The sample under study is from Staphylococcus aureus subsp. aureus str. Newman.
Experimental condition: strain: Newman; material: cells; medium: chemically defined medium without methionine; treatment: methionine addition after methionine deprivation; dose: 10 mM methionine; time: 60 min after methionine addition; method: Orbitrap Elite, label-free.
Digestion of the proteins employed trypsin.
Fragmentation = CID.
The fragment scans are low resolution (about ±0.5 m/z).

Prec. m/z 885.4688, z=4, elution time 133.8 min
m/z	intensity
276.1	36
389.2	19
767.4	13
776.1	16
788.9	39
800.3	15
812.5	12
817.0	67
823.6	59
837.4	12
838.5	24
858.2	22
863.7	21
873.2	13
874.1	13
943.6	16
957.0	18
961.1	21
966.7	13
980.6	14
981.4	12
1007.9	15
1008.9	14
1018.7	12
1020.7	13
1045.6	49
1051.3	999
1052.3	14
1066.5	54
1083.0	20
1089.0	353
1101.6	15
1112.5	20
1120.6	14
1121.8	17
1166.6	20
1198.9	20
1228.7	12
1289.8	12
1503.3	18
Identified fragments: b2+ 276.1, b15++ 838.5, y19++ 961.1, y30+++ 1051.3, y21++ 1066.5, y31+++ 1089.0, y32+++ 1112.5, y23++ 1198.9
Putative peptide: (cam)-FALPNAEVMIHQPLGGAQGQATEIEIAANHILK
Estimated probability: 0.80
Next best: none close